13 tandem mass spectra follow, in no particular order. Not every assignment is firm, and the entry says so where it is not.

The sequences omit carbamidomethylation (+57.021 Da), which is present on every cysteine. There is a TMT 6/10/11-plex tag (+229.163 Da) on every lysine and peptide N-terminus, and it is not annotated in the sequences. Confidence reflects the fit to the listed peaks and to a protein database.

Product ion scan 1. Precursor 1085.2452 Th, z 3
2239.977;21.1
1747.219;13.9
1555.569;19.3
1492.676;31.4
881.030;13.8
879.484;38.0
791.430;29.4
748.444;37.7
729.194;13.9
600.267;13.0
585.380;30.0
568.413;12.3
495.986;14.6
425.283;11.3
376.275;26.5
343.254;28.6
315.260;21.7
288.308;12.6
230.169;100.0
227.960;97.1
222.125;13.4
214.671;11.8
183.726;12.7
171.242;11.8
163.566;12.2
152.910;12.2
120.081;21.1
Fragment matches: y1 = 376.275 | y11 = 1492.676 | b1 = 343.254 | b3 = 585.380 | b4 = 748.444 | b5 = 879.484 | b11 2+ = 881.030 | a1 = 315.260 | cleaved tag = 230.169
Best match: ILEYMPVTNLKPDTEEAEDETK via the M+1 peak
How sure: 90%
Molecular formula: C135[13C]12H237N28[15N]3O48S; Bonds covered: 6 of 21

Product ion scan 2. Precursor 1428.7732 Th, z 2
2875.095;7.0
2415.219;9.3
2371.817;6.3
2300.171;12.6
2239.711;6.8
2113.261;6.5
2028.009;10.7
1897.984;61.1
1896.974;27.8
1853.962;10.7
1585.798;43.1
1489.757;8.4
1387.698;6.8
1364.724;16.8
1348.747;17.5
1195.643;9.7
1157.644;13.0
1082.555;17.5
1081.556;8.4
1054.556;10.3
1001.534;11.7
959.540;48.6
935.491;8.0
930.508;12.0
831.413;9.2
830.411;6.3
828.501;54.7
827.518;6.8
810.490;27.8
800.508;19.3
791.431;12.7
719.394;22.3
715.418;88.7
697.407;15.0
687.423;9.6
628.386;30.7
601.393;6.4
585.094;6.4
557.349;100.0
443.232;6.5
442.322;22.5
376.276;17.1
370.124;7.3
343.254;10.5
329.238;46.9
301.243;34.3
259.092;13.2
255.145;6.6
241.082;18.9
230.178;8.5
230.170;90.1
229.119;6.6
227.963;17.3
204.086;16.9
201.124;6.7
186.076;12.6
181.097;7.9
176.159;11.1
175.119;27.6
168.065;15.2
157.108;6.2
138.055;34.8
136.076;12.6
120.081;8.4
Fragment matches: y1 = 175.119 | y8 = 930.508 | y13 = 1387.698 | y15 = 1585.798 | y18 = 1896.974 | y19 = 2028.009 | b1 = 329.238 | b2 = 442.322 | b3 = 557.349 | b4 = 628.386 | b5 = 715.418 | b6 = 828.501 | b7 = 959.540 | b9 = 1157.644 | y1-H2O = 157.108 | b5-H2O = 697.407 | b6-H2O = 810.490 | a1 = 301.243 | a5 = 687.423 | a6 = 800.508 | int. SI = 201.124 | int. ID = 229.119 | int. IMPT = 443.232 | cleaved tag = 230.170 | y18 M+1 = 1897.984
Best match: VIDASIMPTIPTGNTNAPTLMLAER via the M+1 peak
How sure: 90%
Molecular formula: C121[13C]4H212N31[15N]O39S2; Bonds covered: 12 of 24

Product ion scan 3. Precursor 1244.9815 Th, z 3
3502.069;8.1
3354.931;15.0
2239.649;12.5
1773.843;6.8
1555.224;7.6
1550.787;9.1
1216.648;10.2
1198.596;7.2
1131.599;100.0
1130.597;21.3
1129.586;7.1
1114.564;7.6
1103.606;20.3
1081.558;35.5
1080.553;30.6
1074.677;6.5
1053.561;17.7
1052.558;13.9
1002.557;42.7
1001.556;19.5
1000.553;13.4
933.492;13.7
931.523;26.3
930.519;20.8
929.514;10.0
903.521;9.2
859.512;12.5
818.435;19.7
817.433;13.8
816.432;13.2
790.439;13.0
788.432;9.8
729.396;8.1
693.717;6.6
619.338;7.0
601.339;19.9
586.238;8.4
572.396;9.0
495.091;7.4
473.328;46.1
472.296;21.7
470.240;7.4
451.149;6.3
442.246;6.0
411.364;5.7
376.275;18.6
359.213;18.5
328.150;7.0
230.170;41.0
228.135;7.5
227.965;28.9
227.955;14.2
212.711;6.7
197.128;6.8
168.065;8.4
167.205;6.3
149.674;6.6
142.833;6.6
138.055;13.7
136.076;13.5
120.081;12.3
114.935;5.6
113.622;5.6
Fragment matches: y1 = 376.275 | y2 = 473.328 | y3 = 572.396 | y6 = 859.512 | b1 = 359.213 | b2 = 472.296 | b3 = 601.339 | b4 = 729.396 | b6 = 933.492 | b7 = 1080.553 | a7 = 1052.558 | int. PET = 328.150 | int. FPPQ = 470.240 | int. PETEE = 586.238 | immonium F = 120.081 | cleaved tag = 230.170 | a7 M+1 = 1053.561 | b7 M+1 = 1081.558
Best match: ELEQFGFPPQFPETEEVVPVAAEAASEVPK via the M+3 peak
How sure: 55%
Next best: ELEQFGFPPQ[Deamidated]FPETEEVVPVAAEAASEVPK via the M+2 peak (prob. 35%)
The 1 Da shift has two readings: isotope or deamidation.

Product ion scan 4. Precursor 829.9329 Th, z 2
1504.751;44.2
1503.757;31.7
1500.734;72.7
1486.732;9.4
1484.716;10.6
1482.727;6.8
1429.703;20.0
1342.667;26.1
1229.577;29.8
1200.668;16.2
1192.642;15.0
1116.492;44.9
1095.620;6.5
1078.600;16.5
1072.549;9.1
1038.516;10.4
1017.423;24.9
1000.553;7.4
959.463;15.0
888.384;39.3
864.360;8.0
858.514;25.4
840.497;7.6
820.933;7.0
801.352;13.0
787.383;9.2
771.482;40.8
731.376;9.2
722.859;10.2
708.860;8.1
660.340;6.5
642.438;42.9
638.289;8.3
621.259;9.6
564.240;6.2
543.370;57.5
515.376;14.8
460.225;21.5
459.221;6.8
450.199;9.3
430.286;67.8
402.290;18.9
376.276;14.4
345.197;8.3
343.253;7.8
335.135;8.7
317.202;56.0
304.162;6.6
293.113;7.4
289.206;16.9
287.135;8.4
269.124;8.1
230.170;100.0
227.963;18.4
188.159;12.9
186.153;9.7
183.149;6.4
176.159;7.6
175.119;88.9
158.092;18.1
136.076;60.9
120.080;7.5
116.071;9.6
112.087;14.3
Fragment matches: y1 = 175.119 | y2 = 304.162 | y5 = 638.289 | y6 = 801.352 | y7 = 888.384 | y8 = 1017.423 | y9 = 1116.492 | y10 = 1229.577 | y11 = 1342.667 | b1 = 317.202 | b2 = 430.286 | b3 = 543.370 | b4 = 642.438 | b5 = 771.482 | b6 = 858.514 | b8 = 1078.600 | b9 = 1192.642 | y1-NH3 = 158.092 | y2-NH3 = 287.135 | y3-NH3 = 450.199 | y4-NH3 = 564.240 | y5-NH3 = 621.259 | b6-H2O = 840.497 | a1 = 289.206 | a2 = 402.290 | a3 = 515.376 | p-H2O 2+ = 820.933 | int. YE = 293.113 | int. YGN = 335.135 | immonium R-NH3 = 112.087 | immonium Y = 136.076 | cleaved tag = 230.170
Best match: SLIVESYGNYER
How sure: 99%
Molecular formula: C71[13C]4H116N17[15N]O24; Bonds covered: 11 of 11

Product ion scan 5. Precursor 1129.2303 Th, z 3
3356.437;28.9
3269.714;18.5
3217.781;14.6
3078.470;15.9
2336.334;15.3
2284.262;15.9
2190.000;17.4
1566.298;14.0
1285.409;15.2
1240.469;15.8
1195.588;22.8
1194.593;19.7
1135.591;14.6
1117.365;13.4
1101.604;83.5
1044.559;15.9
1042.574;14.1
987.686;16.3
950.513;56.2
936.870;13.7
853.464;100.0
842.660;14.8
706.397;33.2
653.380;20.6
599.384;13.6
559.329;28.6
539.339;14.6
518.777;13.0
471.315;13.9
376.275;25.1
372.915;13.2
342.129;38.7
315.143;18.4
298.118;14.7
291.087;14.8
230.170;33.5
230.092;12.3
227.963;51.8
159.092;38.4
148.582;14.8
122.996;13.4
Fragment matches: y1 = 376.275 | y2 = 539.339 | y3 = 653.380 | y8 = 1135.591 | b3 = 559.329 | b4 = 706.397 | b5 = 853.464 | b6 = 950.513 | b8 = 1194.593 | int. PED = 342.129 | immonium W = 159.092 | cleaved tag = 230.170 | b8 M+1 = 1195.588
Best match: ITDFFPEDITVEWQWNGQPAENYK
How sure: 90%
Molecular formula: C152[13C]8H227N33[15N]2O46; Bonds covered: 9 of 23

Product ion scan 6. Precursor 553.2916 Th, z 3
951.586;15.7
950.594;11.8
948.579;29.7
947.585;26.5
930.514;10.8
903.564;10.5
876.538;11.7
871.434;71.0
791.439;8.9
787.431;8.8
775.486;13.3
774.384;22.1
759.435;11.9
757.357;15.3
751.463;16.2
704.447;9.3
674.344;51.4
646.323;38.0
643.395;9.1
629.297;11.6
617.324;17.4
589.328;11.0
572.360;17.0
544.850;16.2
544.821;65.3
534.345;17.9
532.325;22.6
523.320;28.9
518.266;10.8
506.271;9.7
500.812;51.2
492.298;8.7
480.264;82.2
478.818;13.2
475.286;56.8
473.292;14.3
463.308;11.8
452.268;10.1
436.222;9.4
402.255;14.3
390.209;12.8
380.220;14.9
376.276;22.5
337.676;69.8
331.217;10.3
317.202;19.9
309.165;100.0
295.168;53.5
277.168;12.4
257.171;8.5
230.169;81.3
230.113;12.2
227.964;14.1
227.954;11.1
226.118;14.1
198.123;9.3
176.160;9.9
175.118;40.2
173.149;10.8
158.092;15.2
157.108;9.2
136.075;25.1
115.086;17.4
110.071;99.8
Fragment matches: y1 = 175.118 | y3 = 390.209 | y4 = 518.266 | y5 = 646.323 | y6 = 774.384 | y7 = 871.434 | y7 2+ = 436.222 | b1 = 317.202 | b2 = 480.264 | b3 = 617.324 | b3 2+ = 309.165 | b4 = 674.344 | b4 2+ = 337.676 | b5 = 787.431 | y1-H2O = 157.108 | y1-NH3 = 158.092 | y5-NH3 = 629.297 | y6-NH3 = 757.357 | a2 = 452.268 | a3 = 589.328 | a5 = 759.435 | int. PQ-CO = 198.123 | int. PQ = 226.118 | immonium H = 110.071 | immonium Y = 136.075 | cleaved tag = 230.169
Best match: SYHGLPQQQSQR
How sure: 99%
Molecular formula: C68[13C]4H113N22[15N]O22; Bonds covered: 10 of 11

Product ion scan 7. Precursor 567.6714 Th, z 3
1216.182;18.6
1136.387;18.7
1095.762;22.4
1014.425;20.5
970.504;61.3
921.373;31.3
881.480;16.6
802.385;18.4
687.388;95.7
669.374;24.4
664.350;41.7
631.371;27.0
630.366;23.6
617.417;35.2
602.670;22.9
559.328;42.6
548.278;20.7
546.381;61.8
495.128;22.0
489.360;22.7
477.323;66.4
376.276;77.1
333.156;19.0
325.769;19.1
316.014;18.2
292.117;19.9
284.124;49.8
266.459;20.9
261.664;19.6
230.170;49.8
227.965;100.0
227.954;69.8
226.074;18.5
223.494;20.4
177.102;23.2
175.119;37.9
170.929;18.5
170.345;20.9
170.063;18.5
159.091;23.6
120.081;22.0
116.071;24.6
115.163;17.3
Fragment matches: y1 = 376.276 | y2 = 489.360 | y3 = 546.381 | y4 = 617.417 | b3 = 559.328 | b4 = 630.366 | b5 = 687.388 | b8 = 970.504 | b5-H2O = 669.374 | int. PAD = 284.124 | cleaved tag = 230.170 | b4 M+1 = 631.371
Best match: VTEAGPADLAGLK via the M+1 peak
How sure: 99%
Molecular formula: C70[13C]8H132N16[15N]2O23; Bonds covered: 8 of 12

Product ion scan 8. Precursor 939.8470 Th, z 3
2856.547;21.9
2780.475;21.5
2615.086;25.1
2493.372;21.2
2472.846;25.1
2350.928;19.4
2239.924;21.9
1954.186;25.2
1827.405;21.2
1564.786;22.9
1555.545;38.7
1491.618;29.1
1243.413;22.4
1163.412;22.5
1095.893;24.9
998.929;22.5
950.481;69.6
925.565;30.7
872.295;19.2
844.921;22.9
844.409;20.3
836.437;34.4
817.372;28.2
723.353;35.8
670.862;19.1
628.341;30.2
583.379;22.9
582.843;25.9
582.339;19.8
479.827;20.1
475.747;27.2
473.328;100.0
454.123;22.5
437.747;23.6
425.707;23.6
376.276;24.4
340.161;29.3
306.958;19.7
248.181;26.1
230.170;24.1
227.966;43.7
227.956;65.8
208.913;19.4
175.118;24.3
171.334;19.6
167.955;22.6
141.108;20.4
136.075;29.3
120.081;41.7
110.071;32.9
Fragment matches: y1 = 376.276 | y2 = 473.328 | y6 = 925.565 | b5 = 723.353 | b6 = 836.437 | b7 = 950.481 | int. PNQ = 340.161 | cleaved tag = 230.170
Best match: SSSMTINPSLGAATSGISPNQIPK via the M+1 peak
How sure: 90%
Molecular formula: C115[13C]8H208N30[15N]2O40S; Bonds covered: 6 of 23

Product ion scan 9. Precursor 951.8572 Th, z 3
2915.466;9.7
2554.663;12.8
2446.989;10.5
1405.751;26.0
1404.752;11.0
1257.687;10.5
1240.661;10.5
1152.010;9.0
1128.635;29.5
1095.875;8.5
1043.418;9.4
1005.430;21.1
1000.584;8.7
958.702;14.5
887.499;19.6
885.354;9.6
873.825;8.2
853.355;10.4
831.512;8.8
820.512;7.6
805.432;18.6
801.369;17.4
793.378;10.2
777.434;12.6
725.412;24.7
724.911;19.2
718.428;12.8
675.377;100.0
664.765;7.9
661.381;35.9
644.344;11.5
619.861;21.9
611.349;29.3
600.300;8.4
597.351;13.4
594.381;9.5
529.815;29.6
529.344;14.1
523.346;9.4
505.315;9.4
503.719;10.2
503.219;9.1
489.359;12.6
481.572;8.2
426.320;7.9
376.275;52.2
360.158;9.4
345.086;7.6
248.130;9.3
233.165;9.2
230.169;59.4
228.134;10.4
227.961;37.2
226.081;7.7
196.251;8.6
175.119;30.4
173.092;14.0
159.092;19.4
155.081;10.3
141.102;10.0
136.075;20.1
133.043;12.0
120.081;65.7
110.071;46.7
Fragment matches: y1 = 175.119 | y4 = 529.344 | y8 = 887.499 | y9 = 1000.584 | y11 = 1128.635 | y12 = 1257.687 | y13 = 1404.752 | b5 2+ = 529.815 | b6 2+ = 611.349 | b7 2+ = 675.377 | b8 2+ = 724.911 | y12-NH3 = 1240.661 | immonium F = 120.081 | immonium Y = 136.075 | cleaved tag = 230.169 | b8 2+ M+1 = 725.412 | y13 M+1 = 1405.751
Best match: EKVENYQVFEGALGTAEQLIR via the M+1 peak
How sure: 99%
Molecular formula: C122[13C]8H208N30[15N]2O39; Bonds covered: 10 of 20

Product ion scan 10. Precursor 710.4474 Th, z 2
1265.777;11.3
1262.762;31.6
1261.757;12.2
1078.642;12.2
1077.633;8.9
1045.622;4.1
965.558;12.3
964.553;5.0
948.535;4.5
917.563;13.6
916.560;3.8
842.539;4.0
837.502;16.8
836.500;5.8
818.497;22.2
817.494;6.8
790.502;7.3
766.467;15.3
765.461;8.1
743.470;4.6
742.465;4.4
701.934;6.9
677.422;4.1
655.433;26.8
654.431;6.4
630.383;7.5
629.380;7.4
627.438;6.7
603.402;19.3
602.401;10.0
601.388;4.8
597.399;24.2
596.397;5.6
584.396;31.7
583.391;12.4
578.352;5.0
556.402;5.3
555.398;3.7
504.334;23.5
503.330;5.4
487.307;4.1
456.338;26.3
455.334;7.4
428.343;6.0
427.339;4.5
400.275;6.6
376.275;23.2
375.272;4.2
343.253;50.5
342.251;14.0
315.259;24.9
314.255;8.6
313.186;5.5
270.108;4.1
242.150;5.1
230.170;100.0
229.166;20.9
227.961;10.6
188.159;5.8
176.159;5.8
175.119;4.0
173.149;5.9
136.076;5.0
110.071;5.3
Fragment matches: y1 = 376.275 | y3 = 578.352 | y4 = 677.422 | y5 = 790.502 | b1 = 343.253 | b4 = 629.380 | b5 = 742.465 | a1 = 315.259 | a4 = 601.388 | cleaved tag = 230.170 | b4 M+1 = 630.383 | b5 M+1 = 743.470
Best match: LTGQIVAMK via the M+1 peak
How sure: 99%
Molecular formula: C58[13C]8H117N13[15N]2O16S; Bonds covered: 5 of 8

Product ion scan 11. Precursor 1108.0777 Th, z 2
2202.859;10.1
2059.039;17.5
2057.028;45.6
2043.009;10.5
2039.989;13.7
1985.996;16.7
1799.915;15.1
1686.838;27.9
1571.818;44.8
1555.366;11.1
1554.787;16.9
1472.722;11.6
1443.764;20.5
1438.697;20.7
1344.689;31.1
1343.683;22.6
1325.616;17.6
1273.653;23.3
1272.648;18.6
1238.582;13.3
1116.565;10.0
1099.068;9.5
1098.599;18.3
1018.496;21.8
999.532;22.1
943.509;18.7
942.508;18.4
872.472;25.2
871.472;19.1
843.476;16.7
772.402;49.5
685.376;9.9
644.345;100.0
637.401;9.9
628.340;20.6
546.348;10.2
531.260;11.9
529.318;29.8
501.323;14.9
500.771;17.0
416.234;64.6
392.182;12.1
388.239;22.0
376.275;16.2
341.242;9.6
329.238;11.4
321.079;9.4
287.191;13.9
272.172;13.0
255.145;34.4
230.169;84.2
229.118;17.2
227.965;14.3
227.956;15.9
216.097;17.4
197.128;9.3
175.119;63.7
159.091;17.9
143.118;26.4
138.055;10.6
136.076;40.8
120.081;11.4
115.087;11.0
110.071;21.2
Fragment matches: y1 = 175.119 | y2 = 272.172 | y14 = 1571.818 | y15 = 1686.838 | y16 = 1799.915 | b1 = 287.191 | b2 = 416.234 | b3 = 529.318 | b4 = 644.345 | b5 = 772.402 | b6 = 871.472 | b7 = 942.508 | b8 = 999.532 | b9 = 1098.599 | y2-NH3 = 255.145 | y14-NH3 = 1554.787 | a2 = 388.239 | a3 = 501.323 | a6 = 843.476 | p-H2O 2+ = 1099.068 | int. ID = 229.118 | immonium W = 159.091 | cleaved tag = 230.169 | b7 M+1 = 943.509
Best match: GEIDQVAGVVNMSWVQ[Deamidated]PR
How sure: 60%
Next best: GEIDQVAGVVNMSWVQPR via the M+1 peak (prob. 15%)

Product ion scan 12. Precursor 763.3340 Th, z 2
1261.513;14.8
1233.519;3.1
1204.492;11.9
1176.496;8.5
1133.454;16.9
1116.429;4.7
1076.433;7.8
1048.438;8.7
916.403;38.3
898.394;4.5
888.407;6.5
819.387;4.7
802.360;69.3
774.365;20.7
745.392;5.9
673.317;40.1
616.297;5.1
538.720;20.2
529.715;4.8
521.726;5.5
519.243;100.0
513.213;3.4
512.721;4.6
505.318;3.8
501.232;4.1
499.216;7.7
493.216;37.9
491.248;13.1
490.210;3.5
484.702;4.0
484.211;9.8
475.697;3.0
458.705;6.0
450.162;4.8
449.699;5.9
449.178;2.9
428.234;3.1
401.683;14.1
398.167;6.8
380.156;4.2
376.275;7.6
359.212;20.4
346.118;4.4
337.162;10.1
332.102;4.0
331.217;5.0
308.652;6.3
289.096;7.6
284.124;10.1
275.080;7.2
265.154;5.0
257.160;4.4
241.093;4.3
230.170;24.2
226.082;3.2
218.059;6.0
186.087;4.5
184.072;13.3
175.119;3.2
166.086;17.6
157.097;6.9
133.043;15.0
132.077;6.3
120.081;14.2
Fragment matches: y1 = 166.086 | y2 = 265.154 | b1 = 359.212 | b2 = 519.243 | b3 = 616.297 | b4 = 673.317 | b5 = 802.360 | b6 = 916.403 | b7 = 1076.433 | b8 = 1133.454 | b9 = 1204.492 | b10 = 1261.513 | b2-H2O = 501.232 | b6-H2O = 898.394 | b8-NH3 = 1116.429 | a1 = 331.217 | a2 = 491.248 | a5 = 774.365 | a6 = 888.407 | a7 = 1048.438 | a9 = 1176.496 | a10 = 1233.519 | int. GV = 157.097 | int. GAG = 186.087 | int. CG = 218.059 | int. NC = 275.080 | int. PGE = 284.124 | int. CGA = 289.096 | int. NCG = 332.102 | int. CGAG = 346.118 | int. PGEN = 398.167 | immonium F = 120.081 | immonium C(cam) = 133.043 | cleaved tag = 230.170
Best match: ECPGENCGAGVF
How sure: 99%
Molecular formula: C60[13C]4H97N16[15N]O22S2; Bonds covered: 11 of 11

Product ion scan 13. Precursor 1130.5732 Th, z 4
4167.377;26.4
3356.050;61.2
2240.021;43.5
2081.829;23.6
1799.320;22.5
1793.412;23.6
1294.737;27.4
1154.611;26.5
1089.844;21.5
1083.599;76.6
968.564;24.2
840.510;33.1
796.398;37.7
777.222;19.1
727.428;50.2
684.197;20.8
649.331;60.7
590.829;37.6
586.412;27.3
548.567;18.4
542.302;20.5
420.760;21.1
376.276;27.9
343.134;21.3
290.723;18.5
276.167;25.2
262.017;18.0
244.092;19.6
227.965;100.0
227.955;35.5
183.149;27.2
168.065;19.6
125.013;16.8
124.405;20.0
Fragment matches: y2 = 276.167 | y5 = 649.331 | y6 = 796.398 | b4 = 727.428 | b5 = 840.510 | b6 = 968.564 | b7 = 1083.599
Best match: LQQQIQDPLVLASNALPNWCENLNQSCPFLFPFETR via the M+2 peak
How sure: 55%

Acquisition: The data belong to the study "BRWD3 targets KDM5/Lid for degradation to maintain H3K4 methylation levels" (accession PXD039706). The sample derives from Drosophila melanogaster. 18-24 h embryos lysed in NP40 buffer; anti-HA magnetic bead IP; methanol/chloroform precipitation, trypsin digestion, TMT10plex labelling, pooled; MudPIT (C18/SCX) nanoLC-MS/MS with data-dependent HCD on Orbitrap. Conditions of this sample: material: embryos; time: 18-24 h after egg laying; extract: anti-HA immunoprecipitation; mixed conditions: BRWD3-HA IP and Oregon-R control IP, 3 replicates each. Proteins were subjected to digestion with trypsin. Which instrument and fragmentation? Orbitrap Fusion and HCD.